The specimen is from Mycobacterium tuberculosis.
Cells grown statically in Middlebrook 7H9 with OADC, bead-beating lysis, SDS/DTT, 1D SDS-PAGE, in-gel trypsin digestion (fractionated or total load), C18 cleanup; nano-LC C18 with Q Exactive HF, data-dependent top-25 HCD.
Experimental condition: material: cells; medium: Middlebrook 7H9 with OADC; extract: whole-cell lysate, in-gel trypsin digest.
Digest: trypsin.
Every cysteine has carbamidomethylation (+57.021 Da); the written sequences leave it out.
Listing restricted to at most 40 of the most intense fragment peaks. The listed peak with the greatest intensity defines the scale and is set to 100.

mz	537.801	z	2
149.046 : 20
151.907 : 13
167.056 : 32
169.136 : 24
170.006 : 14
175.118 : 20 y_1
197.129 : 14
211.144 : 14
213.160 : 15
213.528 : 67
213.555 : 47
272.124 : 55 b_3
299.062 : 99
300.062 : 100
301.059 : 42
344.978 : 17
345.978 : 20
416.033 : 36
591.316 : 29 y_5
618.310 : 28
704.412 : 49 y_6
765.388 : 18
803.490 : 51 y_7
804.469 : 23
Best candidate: DGVVIVYGPR
How sure: 0.90
Modified residues: none; Monoisotopic mass: 1073.5869 Da; Cleavages seen: 4 of 9; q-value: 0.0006; From protein: Mycocerosate synthase (mas, A0ABD4Q2W2); Residues: 1273-1282; Measured neutral mass: 1073.587 Da